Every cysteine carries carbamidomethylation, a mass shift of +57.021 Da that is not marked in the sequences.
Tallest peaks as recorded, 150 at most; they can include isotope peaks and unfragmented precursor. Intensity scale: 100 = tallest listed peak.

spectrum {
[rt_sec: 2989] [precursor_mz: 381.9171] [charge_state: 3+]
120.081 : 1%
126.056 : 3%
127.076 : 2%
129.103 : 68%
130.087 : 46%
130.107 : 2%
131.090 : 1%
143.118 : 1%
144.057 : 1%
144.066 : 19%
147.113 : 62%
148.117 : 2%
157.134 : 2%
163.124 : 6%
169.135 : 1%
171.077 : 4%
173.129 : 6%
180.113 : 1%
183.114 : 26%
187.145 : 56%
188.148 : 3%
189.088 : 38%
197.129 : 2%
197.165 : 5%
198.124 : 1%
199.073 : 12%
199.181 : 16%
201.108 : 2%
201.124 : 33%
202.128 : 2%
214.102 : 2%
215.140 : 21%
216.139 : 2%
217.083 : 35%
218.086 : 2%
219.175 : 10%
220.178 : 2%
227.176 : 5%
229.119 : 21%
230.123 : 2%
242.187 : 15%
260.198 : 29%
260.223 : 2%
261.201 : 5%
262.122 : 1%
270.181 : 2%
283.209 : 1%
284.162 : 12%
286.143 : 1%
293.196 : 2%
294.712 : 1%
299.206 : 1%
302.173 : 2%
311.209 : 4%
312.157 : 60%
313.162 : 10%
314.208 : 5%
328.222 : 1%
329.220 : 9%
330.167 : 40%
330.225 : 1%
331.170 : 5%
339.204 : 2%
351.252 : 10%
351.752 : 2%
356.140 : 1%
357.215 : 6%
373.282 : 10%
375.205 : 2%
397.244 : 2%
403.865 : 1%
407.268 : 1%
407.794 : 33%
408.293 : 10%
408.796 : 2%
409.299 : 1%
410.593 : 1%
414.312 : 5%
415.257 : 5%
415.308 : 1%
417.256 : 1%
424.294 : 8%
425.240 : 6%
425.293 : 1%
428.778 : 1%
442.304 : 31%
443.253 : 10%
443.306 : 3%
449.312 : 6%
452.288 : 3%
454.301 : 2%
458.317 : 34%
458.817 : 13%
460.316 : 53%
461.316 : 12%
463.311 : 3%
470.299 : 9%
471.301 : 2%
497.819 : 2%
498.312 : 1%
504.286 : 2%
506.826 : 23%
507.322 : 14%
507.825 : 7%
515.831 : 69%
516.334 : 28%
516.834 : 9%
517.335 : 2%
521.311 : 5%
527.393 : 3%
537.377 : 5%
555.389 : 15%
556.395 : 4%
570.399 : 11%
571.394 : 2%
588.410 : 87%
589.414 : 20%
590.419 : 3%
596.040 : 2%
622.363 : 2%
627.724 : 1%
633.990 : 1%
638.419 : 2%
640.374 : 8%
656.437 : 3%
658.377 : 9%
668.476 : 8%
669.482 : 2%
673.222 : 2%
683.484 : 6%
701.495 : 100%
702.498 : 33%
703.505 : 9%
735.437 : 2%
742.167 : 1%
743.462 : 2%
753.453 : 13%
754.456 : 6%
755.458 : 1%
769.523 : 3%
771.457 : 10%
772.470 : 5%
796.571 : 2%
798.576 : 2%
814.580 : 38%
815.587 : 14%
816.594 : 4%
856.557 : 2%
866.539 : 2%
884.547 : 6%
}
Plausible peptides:
1. LDTLIKSLLK - 99%
Theoretical neutral mass: 1142.7275 Da; Share of listed intensity explained: 84%; Cleavages seen: 9 of 9; Species: Homo sapiens; Measured neutral mass: 1142.729 Da
Peak labels: y6 at 701.495; y5 at 588.410; y9^2 at 515.831; y1-H2O at 129.103; y1 at 147.113; b3-H2O at 312.157; y3^2 at 187.145; y4 at 460.316; y1-NH3 at 130.087; b3 at 330.167; int. DT-CO at 189.088; y7 at 814.580; int. DT at 217.083; y8^2 at 458.317; a2 at 201.124; y6 M+1 at 702.498; y7^2 at 407.794; y4-H2O at 442.304; y2 at 260.198; y9^2 M+1 at 516.334; y9-H2O^2 at 506.826; b2 at 229.119; int. TL at 215.140; y5 M+1 at 589.414; int. LI-CO at 199.181; y2-H2O at 242.187; y7 M+1 at 815.587; y9-NH3^2 at 507.322; y8^2 M+1 at 458.817; b7-H2O at 753.453; y4 M+1 at 461.316; int. DT-H2O at 199.073; y5-H2O at 570.399; b7 at 771.457; y7^2 M+1 at 408.293; y6^2 at 351.252; b3-H2O M+1 at 313.162; b4 at 443.253; y3 at 373.282; int. IKS at 329.220; y9^2 M+2 at 516.834; y6 M+2 at 703.505; y9-NH3^2 M+1 at 507.825; y8-H2O^2 at 449.312; b7-H2O M+1 at 754.456; y6-H2O at 683.484; b4-H2O at 425.240; b8 at 884.547; int. SLL at 314.208; b3 M+1 at 331.170; a4 at 415.257; int. LI at 227.176; y2 M+1 at 261.201; y7 M+2 at 816.594; int. IKS-H2O at 311.209; y5 M+2 at 590.419; y4-H2O M+1 at 443.306; y9^2 M+3 at 517.335; y7^2 M+2 at 408.796; int. DT M+1 at 218.086; a2 M+1 at 202.128; b2 M+1 at 230.123; a8 at 856.557; y1 M+1 at 148.117; y7-H2O at 796.571; int. TL-H2O at 197.129; a3 at 302.173; y1-H2O M+1 at 130.107; y6^2 M+1 at 351.752; b8-H2O at 866.539; int. TLI at 328.222; y7^2 M+3 at 409.299; y1-NH3 M+1 at 131.090; b7-H2O M+2 at 755.458; int. IKS M+1 at 330.225; y5^2 at 294.712

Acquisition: The biological material was derived from Homo sapiens. The protease here was trypsin. The data were collected using HCD fragmentation.